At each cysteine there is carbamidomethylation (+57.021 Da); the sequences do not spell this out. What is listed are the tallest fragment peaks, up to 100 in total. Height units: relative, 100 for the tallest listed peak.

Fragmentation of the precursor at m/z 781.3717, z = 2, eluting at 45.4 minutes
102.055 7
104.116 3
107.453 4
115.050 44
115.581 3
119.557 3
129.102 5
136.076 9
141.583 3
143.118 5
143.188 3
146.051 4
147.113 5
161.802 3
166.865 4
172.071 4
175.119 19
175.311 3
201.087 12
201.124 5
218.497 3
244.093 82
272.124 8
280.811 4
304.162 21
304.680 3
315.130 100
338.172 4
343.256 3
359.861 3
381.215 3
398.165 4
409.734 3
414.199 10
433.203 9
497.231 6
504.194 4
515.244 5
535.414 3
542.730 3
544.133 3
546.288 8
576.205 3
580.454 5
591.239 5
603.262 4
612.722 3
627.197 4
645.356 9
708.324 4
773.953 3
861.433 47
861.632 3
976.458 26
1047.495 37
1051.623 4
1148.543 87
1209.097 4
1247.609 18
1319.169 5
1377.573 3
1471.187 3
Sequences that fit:
1. (+43.01)-AEAVTADSEVLEER, 0.99
Modified residues: carbamylation on the N-terminus
Chemical formula: C63H104N18O28
Calculated monoisotopic mass: 1560.7267 Da
Error: +1.3 ppm
Explained intensity: 77%
Backbone bonds with an ion: 12 of 13
Neutral mass: 1560.729 Da
Order not fixed by the main ion series: S8-E9
Interpreted peaks: 175.119 = y_1, 304.162 = y_2, 433.203 = y_3, 546.288 = y_4, 645.356 = y_5, 861.433 = y_7, 976.458 = y_8, 1047.495 = y_9, 1148.543 = y_10, 1247.609 = y_11, 115.050 = b_1, 244.093 = b_2, 315.130 = b_3, 414.199 = b_4, 515.244 = b_5, 497.231 = b_5-H2O, 201.087 = internal EA, 201.124 = internal VT, 102.055 = imm(E)

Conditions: Species sampled: Homo sapiens. Sample conditions: clinical group: histologically normal; time: adult; material: adrenal gland; extract: basic reversed-phase peptide fractionation; method: basic reversed-phase fractionation, LTQ Orbitrap Velos; fraction: 31. Fragmentation = HCD.